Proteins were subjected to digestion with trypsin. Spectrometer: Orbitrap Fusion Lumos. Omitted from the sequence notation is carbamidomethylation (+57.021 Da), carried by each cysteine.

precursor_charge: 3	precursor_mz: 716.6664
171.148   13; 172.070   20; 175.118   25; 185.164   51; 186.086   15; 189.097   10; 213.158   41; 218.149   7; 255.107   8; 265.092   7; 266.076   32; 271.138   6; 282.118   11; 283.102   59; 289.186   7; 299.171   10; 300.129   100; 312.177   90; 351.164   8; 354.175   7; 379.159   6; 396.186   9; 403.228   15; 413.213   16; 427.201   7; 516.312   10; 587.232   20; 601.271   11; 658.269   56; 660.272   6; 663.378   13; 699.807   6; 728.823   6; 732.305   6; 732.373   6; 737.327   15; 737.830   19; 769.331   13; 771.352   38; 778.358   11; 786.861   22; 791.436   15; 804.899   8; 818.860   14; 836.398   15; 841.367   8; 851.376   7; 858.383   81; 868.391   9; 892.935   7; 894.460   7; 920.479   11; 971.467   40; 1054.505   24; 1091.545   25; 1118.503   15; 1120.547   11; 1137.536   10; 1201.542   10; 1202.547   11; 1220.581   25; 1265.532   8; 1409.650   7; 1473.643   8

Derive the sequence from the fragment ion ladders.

Neutral precursor mass: 2146.977 Da, from m/z 716.6664 at charge 3+.

The y series is read from the C-terminus and starts from water plus a proton (19.018):
y1 175.118: +156.100 = R
y2 312.177: +137.059 = H
y3 427.201: +115.024 = D
y4 587.232: +160.031 = C(+57.02)
y5 658.269: +71.037 = A
y6 771.352: +113.083 = L/I
y7 858.383: +87.031 = S
y8 971.467: +113.084 = L/I
y9 1118.503: +147.036 = M(+15.99)
y10 1265.532: +147.029 = M(+15.99)
Final y -> MH+: 882.45 = a gap (residues unknown)

Series: b; read from: N-terminus; start: a proton (1.007):
b2 172.070: +171.063 = a gap that could be G + N
b3 300.129: +128.059 = Q
b4 413.213: +113.084 = L/I

Across the two ladders, b 413.213 to the complement of y 1265.532: 470.25 = a gap (residues unknown)

That gives [gap 171.063]QL[gap 470.25]M(ox)M(ox)LSLACDHR; these steps do not settle the rest. Any L could be I.

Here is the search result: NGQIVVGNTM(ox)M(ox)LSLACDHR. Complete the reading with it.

NG weighs 171.064, for the gap of 171.063.
VVGNT weighs 470.249, for the gap of 470.25.
Whole peptide: calculated 2146.992 Da, measured 2146.977.

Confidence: 99%
Fragment ions: {"172.070": "b(2)", "175.118": "y(1)", "185.164": "internal IV-CO", "186.086": "internal GQ", "213.158": "internal IV", "271.138": "internal VGN", "282.118": "b(3)-H2O", "283.102": "b(3)-NH3", "299.171": "internal GQI", "300.129": "b(3)", "312.177": "y(2)", "396.186": "b(4)-NH3", "413.213": "b(4)", "427.201": "y(3)", "587.232": "y(4)", "658.269": "y(5)", "732.305": "y(12)-NH3 2+", "737.327": "y(13)-CH4SO 2+", "737.830": "y(13)-CH4SO 2+ iso1", "769.331": "y(13) 2+", "771.352": "y(6)", "786.861": "y(14)-CH4SO 2+", "818.860": "y(14) 2+", "836.398": "y(15)-CH4SO 2+", "858.383": "y(7)", "868.391": "y(15) 2+", "971.467": "y(8)", "1054.505": "y(9)-CH4SO", "1118.503": "y(9)", "1201.542": "y(10)-CH4SO", "1202.547": "y(10)-CH4SO iso1", "1265.532": "y(10)", "1473.643": "y(13)-CH4SO"}